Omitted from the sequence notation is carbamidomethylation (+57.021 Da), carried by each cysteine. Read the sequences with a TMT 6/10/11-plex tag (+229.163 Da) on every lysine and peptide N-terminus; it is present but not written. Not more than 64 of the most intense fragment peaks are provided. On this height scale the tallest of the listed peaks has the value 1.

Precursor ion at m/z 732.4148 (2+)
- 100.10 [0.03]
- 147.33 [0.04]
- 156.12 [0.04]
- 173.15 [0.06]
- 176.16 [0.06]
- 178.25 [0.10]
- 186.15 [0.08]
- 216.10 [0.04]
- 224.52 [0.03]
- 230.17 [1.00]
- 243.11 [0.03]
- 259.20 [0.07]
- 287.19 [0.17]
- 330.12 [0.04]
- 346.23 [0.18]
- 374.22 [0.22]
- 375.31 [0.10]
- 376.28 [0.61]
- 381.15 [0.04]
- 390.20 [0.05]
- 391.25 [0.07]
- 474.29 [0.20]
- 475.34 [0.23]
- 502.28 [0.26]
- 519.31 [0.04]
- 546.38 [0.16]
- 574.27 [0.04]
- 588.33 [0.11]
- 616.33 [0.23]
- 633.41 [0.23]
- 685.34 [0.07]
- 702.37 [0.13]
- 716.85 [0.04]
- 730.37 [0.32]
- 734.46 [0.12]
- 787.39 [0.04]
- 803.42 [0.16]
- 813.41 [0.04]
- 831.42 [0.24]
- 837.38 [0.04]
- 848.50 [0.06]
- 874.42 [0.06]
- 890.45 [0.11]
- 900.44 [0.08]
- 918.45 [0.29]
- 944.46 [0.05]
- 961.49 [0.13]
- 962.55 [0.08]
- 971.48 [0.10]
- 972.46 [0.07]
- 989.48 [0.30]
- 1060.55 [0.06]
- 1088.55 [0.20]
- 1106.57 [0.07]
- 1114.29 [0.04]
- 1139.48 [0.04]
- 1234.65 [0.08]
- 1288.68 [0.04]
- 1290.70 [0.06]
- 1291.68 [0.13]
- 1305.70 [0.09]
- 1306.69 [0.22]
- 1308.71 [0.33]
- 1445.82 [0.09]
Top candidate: GSQNNTSAVK
Match confidence: 0.99
Mass error: +0.3 ppm
Bond coverage: 9 of 9
Source protein: Protein bicaudal C homolog 1 (BICC1, Q9H694)
Species: Homo sapiens
Precursor neutral mass: 1462.815 Da
Residues whose order the peaks leave open: none
Ions assigned: {"y1": 376.28, "y2": 475.34, "y3": 546.38, "y4": 633.41, "y5": 734.46, "y6": 848.50, "y7": 962.55, "b1": 287.19, "b2": 374.22, "b3": 502.28, "b4": 616.33, "b5": 730.37, "b6": 831.42, "b7": 918.45, "b8": 989.48, "b9": 1088.55, "b6-H2O": 813.41, "b7-H2O": 900.44, "b8-H2O": 971.48, "b8-NH3": 972.46, "a1": 259.20, "a2": 346.23, "a3": 474.29, "a4": 588.33, "a5": 702.37, "a6": 803.42, "a7": 890.45, "a8": 961.49, "a9": 1060.55, "internal SQ": 216.10, "internal QN": 243.11, "tag ion": 230.17}

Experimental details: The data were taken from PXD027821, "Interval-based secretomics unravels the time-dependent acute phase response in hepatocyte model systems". The material is from Homo sapiens. The study measures time-resolved protein secretion of the hepatocyte cell lines HepG2 and HepaRG after acute-phase stimulation with IL1b or IL6, using short serum-free collection windows over several days. It also tests ADAM and matrix metalloprotease inhibitors, such as TAPI-0, for their effect on cell surface shedding. Samples were multiplexed with TMT labels. Sample conditions: material: secretome (cell culture supernatant). The protein sample was treated with trypsin for digestion. The instrument in this experiment was Q Exactive.